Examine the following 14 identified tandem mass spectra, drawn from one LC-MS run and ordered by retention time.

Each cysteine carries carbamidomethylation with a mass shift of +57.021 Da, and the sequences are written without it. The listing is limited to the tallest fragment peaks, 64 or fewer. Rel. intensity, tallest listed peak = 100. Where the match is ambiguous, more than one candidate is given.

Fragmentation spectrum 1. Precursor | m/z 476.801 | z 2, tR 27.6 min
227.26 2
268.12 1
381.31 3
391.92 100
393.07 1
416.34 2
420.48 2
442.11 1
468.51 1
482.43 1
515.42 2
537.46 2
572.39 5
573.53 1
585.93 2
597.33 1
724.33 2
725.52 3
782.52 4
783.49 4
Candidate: VAPLGVGALR
Reliability: 99%
Calculated mass: 951.5866 Da | Intensity explained: 86% | Backbone bonds with an ion: 4 of 9 | Observed mass: 951.587 Da
Annotated peaks:
416.34 → y4
515.42 → y5
572.39 → y6
782.52 → y8
391.92 → y8++
381.31 → b4
537.46 → b6
420.48 → b5-H2O
573.53 → y6 isotope

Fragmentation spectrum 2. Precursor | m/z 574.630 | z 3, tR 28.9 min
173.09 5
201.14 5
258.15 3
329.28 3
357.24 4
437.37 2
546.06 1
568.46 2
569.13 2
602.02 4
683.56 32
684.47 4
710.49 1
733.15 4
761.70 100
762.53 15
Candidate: SLGVYSEIYPHDITK
Reliability: 90%
Calculated mass: 1720.8672 Da | Intensity explained: 87% | Backbone bonds with an ion: 6 of 14 | Observed mass: 1720.868 Da
Annotated peaks:
710.49 → y6
437.37 → y7++
602.02 → y10++
683.56 → y11++
733.15 → y12++
761.70 → y13++
201.14 → b2
258.15 → b3
357.24 → b4
173.09 → a2
329.28 → a4

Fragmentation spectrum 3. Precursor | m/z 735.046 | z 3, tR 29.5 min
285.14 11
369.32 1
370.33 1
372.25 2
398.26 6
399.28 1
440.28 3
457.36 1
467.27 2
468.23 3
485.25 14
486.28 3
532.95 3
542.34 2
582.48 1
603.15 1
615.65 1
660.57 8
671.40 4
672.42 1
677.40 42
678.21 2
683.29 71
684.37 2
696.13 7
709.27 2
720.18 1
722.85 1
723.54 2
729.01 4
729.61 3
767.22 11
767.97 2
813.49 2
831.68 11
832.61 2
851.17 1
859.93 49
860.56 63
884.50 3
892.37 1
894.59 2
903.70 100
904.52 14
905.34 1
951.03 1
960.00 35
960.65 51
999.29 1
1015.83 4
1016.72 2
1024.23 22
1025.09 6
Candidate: GVQISGEAAAGVVAERPEMFGK
Reliability: 90%
Calculated mass: 2202.1103 Da | Intensity explained: 63% | Backbone bonds with an ion: 9 of 21 | Observed mass: 2202.116 Da
Annotated peaks:
532.95 → y9++
660.57 → y12++
696.13 → y13++
767.22 → y15++
831.68 → y16++
859.93 → y17++
903.70 → y18++
960.00 → y19++
1024.23 → y20++
683.29 → y20+++
285.14 → b3
398.26 → b4
485.25 → b5
671.40 → b7
813.49 → b9
884.50 → b10
894.59 → y18-H2O++
467.27 → b5-H2O
468.23 → b5-NH3
729.01 → precursor-H2O+++
399.28 → b4 isotope
486.28 → b5 isotope
672.42 → b7 isotope

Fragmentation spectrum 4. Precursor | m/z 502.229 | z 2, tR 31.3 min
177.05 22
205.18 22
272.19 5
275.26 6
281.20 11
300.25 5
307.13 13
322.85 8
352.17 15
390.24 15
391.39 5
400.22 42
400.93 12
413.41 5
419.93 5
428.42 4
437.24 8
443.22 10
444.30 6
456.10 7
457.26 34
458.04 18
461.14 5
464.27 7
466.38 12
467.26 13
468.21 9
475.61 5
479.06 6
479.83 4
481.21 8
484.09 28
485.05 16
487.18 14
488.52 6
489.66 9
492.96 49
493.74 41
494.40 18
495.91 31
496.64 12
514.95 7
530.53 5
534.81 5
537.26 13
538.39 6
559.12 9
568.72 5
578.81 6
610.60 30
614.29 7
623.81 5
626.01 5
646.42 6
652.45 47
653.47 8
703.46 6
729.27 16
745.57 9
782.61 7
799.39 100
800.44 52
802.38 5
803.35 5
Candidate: GFFDFDQK
Reliability: 99%
Calculated mass: 1002.4447 Da | Intensity explained: 47% | Backbone bonds with an ion: 5 of 7 | Observed mass: 1002.443 Da
Annotated peaks:
275.26 → y2
390.24 → y3
537.26 → y4
652.45 → y5
799.39 → y6
400.22 → y6++
205.18 → b2
352.17 → b3
467.26 → b4
614.29 → b5
729.27 → b6
177.05 → a2
492.96 → precursor-H2O++
391.39 → y3 isotope
538.39 → y4 isotope
653.47 → y5 isotope
800.44 → y6 isotope

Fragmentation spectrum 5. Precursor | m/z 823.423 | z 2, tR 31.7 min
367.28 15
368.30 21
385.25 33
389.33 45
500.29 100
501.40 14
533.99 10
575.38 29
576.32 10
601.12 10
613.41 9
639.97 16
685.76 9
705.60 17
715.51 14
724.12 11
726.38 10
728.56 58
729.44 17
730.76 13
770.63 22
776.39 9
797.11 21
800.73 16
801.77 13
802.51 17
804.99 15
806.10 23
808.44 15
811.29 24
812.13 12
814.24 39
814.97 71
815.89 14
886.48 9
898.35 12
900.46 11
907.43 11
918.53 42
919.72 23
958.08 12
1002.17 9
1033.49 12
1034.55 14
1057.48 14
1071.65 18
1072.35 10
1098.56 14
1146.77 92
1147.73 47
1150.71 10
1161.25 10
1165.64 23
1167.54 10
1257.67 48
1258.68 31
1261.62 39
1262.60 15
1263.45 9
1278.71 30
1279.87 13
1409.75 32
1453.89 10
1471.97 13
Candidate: RIDDLDTIEADLTR
Reliability: 99%
Calculated mass: 1644.8319 Da | Intensity explained: 54% | Backbone bonds with an ion: 6 of 13 | Observed mass: 1644.831 Da
Annotated peaks:
389.33 → y3
575.38 → y5
918.53 → y8
1033.49 → y9
1146.77 → y10
1261.62 → y11
385.25 → b3
500.29 → b4
613.41 → b5
728.56 → b6
1071.65 → b9
1257.67 → b11
367.28 → b3-H2O
368.30 → b3-NH3
814.24 → precursor-H2O++
501.40 → b4 isotope
576.32 → y5 isotope
729.44 → b6 isotope
919.72 → y8 isotope
1147.73 → y10 isotope
1258.68 → b11 isotope
1262.60 → y11 isotope

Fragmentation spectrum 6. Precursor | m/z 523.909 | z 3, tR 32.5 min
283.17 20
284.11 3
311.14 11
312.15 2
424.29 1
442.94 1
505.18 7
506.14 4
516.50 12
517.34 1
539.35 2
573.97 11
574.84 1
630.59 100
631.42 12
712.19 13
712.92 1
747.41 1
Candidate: FYLDFHWEQER
Reliability: 99%
Calculated mass: 1568.7048 Da | Intensity explained: 87% | Backbone bonds with an ion: 6 of 10 | Observed mass: 1568.705 Da
Annotated peaks:
747.41 → y5
516.50 → y7++
573.97 → y8++
630.59 → y9++
712.19 → y10++
311.14 → b2
424.29 → b3
539.35 → b4
505.18 → b7++
283.17 → a2

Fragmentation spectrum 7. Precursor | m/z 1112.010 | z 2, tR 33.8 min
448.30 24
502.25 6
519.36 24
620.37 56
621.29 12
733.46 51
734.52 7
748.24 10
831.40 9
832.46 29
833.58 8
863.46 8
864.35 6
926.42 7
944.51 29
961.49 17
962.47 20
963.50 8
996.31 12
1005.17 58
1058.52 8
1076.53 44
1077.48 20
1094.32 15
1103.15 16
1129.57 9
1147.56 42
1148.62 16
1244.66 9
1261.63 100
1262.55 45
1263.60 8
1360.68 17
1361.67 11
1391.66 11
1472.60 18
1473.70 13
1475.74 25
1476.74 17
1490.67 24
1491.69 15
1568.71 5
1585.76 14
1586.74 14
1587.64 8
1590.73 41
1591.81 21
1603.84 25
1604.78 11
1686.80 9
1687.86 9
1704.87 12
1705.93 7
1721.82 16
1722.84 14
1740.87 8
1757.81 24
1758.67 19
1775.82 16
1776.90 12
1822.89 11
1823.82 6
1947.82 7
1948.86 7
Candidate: ITWTMDDVNADEVLTAGDEK
Reliability: 99%
Calculated mass: 2222.0049 Da | Intensity explained: 85% | Backbone bonds with an ion: 15 of 19 | Observed mass: 2222.005 Da
Annotated peaks:
448.30 → y4
519.36 → y5
620.37 → y6
733.46 → y7
832.46 → y8
961.49 → y9
1147.56 → y11
1261.63 → y12
1360.68 → y13
1475.74 → y14
1590.73 → y15
1721.82 → y16
1822.89 → y17
1005.17 → y18++
748.24 → b6
863.46 → b7
962.47 → b8
1391.66 → b12
1490.67 → b13
1603.84 → b14
1704.87 → b15
1775.82 → b16
1947.82 → b18
1472.60 → b13-H2O
1585.76 → b14-H2O
1686.80 → b15-H2O
1757.81 → b16-H2O
944.51 → y9-NH3 or b8-H2O
1058.52 → b9-H2O or y10-H2O
1076.53 → y10 or b9
1129.57 → b10-H2O or y11-H2O
1244.66 → b11-H2O or y12-NH3
1103.15 → precursor-H2O++
621.29 → y6 isotope
734.52 → y7 isotope
833.58 → y8 isotope
963.50 → b8 isotope
1148.62 → y11 isotope
1361.67 → y13 isotope
1476.74 → y14 isotope
1491.69 → b13 isotope
1591.81 → y15 isotope
1604.78 → b14 isotope
1687.86 → b15-H2O isotope
1705.93 → b15 isotope
1722.84 → y16 isotope
1758.67 → b16-H2O isotope
1776.90 → b16 isotope
1823.82 → y17 isotope
1948.86 → b18 isotope

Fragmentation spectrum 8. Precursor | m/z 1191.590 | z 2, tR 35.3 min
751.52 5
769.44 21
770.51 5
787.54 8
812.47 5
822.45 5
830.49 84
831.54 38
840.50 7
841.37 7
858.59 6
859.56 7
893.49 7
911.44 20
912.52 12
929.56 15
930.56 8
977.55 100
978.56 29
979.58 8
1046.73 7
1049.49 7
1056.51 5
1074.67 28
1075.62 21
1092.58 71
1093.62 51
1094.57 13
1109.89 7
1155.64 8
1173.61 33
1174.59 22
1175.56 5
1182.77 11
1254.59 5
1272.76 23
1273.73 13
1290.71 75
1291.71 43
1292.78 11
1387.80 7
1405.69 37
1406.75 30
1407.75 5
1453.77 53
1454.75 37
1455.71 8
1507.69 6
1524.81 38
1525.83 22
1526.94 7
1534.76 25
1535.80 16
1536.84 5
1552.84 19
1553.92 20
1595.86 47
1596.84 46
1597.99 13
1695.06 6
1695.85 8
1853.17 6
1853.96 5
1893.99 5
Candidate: TALEDGTVAAYVVDFPNEETLK
Reliability: 90%
Calculated mass: 2381.1638 Da | Intensity explained: 79% | Backbone bonds with an ion: 7 of 21 | Observed mass: 2381.165 Da
Annotated peaks:
830.49 → y7
977.55 → y8
1290.71 → y11
1453.77 → y12
1524.81 → y13
1595.86 → y14
1695.06 → y15
787.54 → b8
858.59 → b9
929.56 → b10
1405.69 → b14
1552.84 → b15
812.47 → y7-H2O
1507.69 → y13-NH3
769.44 → b8-H2O
840.50 → b9-H2O
911.44 → b10-H2O
1387.80 → b14-H2O
1534.76 → b15-H2O
1074.67 → b11-H2O or y9-H2O
1092.58 → y9 or b11
1173.61 → b12-H2O or y10-H2O
1272.76 → b13-H2O or y11-H2O
1182.77 → precursor-H2O++
770.51 → b8-H2O isotope
831.54 → y7 isotope
912.52 → b10-H2O isotope
930.56 → b10 isotope
978.56 → y8 isotope
1291.71 → y11 isotope
1406.75 → b14 isotope
1454.75 → y12 isotope
1525.83 → y13 isotope
1535.80 → b15-H2O isotope
1553.92 → b15 isotope
1596.84 → y14 isotope

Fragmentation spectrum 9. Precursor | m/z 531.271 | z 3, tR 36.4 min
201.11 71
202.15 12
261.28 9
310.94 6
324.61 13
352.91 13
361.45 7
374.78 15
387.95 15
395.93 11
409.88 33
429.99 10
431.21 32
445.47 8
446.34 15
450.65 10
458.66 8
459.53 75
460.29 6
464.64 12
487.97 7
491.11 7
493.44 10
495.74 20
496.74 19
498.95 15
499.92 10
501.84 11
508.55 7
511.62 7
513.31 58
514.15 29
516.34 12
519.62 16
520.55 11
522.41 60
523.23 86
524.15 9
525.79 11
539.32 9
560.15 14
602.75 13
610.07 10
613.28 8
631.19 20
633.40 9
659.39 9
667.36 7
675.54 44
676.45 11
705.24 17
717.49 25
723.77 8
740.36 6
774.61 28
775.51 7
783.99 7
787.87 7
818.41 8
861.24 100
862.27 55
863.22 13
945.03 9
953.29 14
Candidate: SADFVQGLVDDALNK
Reliability: 90%
Calculated mass: 1590.7890 Da | Intensity explained: 24% | Backbone bonds with an ion: 8 of 14 | Observed mass: 1590.791 Da
Annotated peaks:
261.28 → y2
445.47 → y4
675.54 → y6
774.61 → y7
387.95 → y7++
717.49 → y13++
705.24 → b7
818.41 → b8
409.88 → b8++
459.53 → b9++
610.07 → b12++
723.77 → b14++
676.45 → y6 isotope
775.51 → y7 isotope

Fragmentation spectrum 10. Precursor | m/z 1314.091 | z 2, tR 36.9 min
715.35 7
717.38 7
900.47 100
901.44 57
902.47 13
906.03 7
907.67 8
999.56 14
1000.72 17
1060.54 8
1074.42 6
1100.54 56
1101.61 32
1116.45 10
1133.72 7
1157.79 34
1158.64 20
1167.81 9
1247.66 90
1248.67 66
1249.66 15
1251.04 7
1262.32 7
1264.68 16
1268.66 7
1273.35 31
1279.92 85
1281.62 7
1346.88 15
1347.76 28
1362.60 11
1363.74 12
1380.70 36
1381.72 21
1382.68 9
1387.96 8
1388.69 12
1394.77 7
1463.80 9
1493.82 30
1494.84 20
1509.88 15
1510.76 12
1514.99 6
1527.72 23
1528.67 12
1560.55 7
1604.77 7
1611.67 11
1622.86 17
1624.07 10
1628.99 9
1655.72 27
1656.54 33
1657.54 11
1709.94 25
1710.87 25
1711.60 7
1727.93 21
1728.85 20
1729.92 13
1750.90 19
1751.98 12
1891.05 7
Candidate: TLVCQDCGAEFVFTVGEQEFYK
Reliability: 90%
Calculated mass: 2626.1720 Da | Intensity explained: 56% | Backbone bonds with an ion: 10 of 21 | Observed mass: 2626.167 Da
Annotated peaks:
900.47 → y7
999.56 → y8
1100.54 → y9
1247.66 → y10
1493.82 → y12
1622.86 → y13
1750.90 → y15
1157.79 → y19++
717.38 → b6
1281.62 → b11
1380.70 → b12
1527.72 → b13
1727.93 → b15
1604.77 → y13-H2O
1116.45 → b10-H2O
1362.60 → b12-H2O
1611.67 → b14-NH3
901.44 → y7 isotope
1101.61 → y9 isotope
1248.67 → y10 isotope
1381.72 → b12 isotope
1494.84 → y12 isotope
1528.67 → b13 isotope
1728.85 → b15 isotope
1751.98 → y15 isotope

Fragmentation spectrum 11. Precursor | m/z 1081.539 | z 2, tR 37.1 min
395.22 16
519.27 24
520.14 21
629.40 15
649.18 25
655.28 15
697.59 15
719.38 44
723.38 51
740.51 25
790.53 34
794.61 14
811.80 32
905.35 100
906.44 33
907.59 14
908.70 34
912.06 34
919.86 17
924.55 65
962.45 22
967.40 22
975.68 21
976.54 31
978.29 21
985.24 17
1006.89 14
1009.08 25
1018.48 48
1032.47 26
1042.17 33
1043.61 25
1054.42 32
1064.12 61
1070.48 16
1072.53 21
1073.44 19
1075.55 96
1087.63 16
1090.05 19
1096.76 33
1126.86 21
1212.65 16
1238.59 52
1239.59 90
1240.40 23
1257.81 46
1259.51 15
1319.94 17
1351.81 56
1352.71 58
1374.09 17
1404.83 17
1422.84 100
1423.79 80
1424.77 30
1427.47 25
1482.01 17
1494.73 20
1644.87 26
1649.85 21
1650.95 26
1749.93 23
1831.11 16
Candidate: NGEIVNIALYGIDAAEGETGR
Reliability: 99%
Calculated mass: 2161.0651 Da | Intensity explained: 50% | Backbone bonds with an ion: 10 of 20 | Observed mass: 2161.063 Da
Annotated peaks:
519.27 → y5
719.38 → y7
790.53 → y8
905.35 → y9
1018.48 → y10
1075.55 → y11
1238.59 → y12
1351.81 → y13
1422.84 → y14
1649.85 → y16
740.51 → b7
924.55 → b9
1087.63 → b10
1257.81 → b12
723.38 → b7-NH3
794.61 → b8-NH3
1070.48 → b10-NH3
1072.53 → precursor-H2O++
906.44 → y9 isotope
1352.71 → y13 isotope
1423.79 → y14 isotope
1650.95 → y16 isotope

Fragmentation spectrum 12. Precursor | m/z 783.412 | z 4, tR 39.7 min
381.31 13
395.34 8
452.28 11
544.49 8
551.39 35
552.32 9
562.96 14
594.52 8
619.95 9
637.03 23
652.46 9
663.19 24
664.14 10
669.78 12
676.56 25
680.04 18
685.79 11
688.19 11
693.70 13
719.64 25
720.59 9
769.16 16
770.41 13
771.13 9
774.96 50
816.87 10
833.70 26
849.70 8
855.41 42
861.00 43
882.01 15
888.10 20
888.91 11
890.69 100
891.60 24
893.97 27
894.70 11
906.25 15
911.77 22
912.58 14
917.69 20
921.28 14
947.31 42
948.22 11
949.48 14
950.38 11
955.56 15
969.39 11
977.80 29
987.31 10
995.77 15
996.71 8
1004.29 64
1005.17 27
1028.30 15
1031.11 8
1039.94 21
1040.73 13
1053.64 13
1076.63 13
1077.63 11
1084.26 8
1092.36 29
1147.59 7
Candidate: GPILAVDADSNANLNEVLGEEVELTIGHIK
Reliability: 90%
Calculated mass: 3129.6194 Da | Intensity explained: 32% | Backbone bonds with an ion: 9 of 29 | Observed mass: 3129.619 Da
Annotated peaks:
769.16 → y14++
833.70 → y15++
890.69 → y16++
947.31 → y17++
1004.29 → y18++
1039.94 → y19++
861.00 → y24+++
381.31 → b4
452.28 → b5
551.39 → b6
1053.64 → b11
552.32 → b6 isotope

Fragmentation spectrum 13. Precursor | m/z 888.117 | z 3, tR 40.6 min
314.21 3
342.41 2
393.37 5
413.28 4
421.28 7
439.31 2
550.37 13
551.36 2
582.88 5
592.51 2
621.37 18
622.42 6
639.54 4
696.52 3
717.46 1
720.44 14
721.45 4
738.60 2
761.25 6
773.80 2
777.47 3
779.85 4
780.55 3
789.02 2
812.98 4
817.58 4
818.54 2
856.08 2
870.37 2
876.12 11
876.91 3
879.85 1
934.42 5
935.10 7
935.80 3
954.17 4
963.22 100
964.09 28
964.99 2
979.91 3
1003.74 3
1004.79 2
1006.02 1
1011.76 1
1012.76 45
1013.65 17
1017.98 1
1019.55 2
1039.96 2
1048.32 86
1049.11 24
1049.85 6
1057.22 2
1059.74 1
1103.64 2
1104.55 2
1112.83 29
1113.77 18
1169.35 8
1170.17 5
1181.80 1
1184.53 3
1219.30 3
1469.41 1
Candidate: EPVLEAVGSFLENLPDRDLETYR
Reliability: 99%
Calculated mass: 2661.3286 Da | Intensity explained: 62% | Backbone bonds with an ion: 7 of 22 | Observed mass: 2661.329 Da
Annotated peaks:
582.88 → y9++
696.52 → y11++
817.58 → y13++
963.22 → y16++
1012.76 → y17++
1169.35 → y20++
779.85 → y20+++
812.98 → y21+++
621.37 → b6-H2O
720.44 → b7-H2O
777.47 → b8-H2O
550.37 → b5-H2O or y4-H2O
1048.32 → y18++ or b19++
1112.83 → y19++ or b20++
622.42 → b6-H2O isotope
721.45 → b7-H2O isotope

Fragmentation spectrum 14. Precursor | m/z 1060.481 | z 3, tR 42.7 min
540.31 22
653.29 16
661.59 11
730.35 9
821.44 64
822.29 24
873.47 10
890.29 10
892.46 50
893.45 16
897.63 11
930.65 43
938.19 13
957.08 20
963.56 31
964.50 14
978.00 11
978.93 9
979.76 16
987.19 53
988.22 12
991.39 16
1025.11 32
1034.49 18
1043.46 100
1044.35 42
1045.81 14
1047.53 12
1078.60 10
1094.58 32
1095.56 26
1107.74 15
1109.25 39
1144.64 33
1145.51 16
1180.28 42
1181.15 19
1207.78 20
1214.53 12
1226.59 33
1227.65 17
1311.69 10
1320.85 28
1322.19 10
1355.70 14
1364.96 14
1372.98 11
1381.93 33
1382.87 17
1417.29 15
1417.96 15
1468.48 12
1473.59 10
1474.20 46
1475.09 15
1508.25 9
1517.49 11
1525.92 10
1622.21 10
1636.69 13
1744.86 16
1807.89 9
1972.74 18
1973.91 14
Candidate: IDPDVIDEDDVEM[Oxidation]LEDLIMAACNEALSK
Reliability: 90%
Calculated mass: 3178.4244 Da | Intensity explained: 62% | Backbone bonds with an ion: 15 of 27 | Observed mass: 3178.421 Da
Annotated peaks:
821.44 → y7
892.46 → y8
963.56 → y9
1094.58 → y10
1207.78 → y11
540.31 → b5
653.29 → b6
1226.59 → b11
1355.70 → b12
1744.86 → b15
930.65 → b16++
987.19 → b17++
1043.46 → b18++
1109.25 → b19++
1144.64 → b20++
1180.28 → b21++
1381.93 → b24++
1417.29 → b25++
1473.59 → b26++
1517.49 → b27++
1807.89 → y16-NH3
1311.69 → y23-H2O++
1034.49 → b18-H2O++
1508.25 → b27-H2O++
1320.85 → y23++ or y12
822.29 → y7 isotope
893.45 → y8 isotope
964.50 → y9 isotope
1095.56 → y10 isotope
1227.65 → b11 isotope

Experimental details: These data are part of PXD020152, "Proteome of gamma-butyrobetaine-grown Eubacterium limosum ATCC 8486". The sample comes from Eubacterium limosum. Cleavage enzyme: trypsin. Measured on Orbitrap Fusion. The fragment scans are low resolution (about ±0.5 m/z).